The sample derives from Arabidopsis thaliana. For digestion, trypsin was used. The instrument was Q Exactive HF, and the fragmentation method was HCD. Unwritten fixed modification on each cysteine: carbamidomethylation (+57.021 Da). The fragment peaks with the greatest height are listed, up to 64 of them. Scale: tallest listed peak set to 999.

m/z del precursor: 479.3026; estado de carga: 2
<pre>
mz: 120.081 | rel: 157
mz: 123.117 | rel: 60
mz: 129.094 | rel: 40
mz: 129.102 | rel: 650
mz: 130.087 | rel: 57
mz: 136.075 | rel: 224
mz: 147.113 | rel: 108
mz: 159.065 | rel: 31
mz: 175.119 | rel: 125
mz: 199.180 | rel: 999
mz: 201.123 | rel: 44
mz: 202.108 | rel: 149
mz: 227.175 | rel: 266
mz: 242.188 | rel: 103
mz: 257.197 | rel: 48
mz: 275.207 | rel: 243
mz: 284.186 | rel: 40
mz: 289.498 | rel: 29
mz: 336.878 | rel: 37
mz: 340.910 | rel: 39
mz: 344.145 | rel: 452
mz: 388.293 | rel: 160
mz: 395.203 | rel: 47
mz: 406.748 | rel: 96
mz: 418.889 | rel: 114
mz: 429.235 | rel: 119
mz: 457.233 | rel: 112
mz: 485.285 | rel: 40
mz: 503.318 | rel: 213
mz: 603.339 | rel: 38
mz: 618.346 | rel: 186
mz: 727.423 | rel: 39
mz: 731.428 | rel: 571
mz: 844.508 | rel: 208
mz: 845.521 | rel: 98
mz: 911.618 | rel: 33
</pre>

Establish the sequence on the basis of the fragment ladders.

The precursor's neutral mass is 956.591 Da, given m/z 479.3026 and charge 2+.

Take water plus a proton (19.018) as the start and read the y series from the C-terminus:
y1 147.113: +128.095 = K
y2 275.207: +128.094 = K
y3 388.293: +113.086 = L/I
y4 503.318: +115.025 = D
y5 618.346: +115.028 = D
y6 731.428: +113.082 = L/I
y7 844.508: +113.080 = L/I
Last y ion to whole peptide (MH+): 113.09 = L/I

LLLDDLKK is the matched peptide, and its calculated mass is 956.591 Da. Telling L from I takes more than these masses.

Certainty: very high, 99%
What each peak is: y1-H2O (129.102); y1-NH3 (130.087); y1 (147.113); a2 (199.180); b2 (227.175); LK internal (242.188); y2-H2O (257.197); y2 (275.207); LDD internal (344.145); y3 (388.293); y4 (503.318); y5 (618.346); y6 (731.428); y7 (844.508)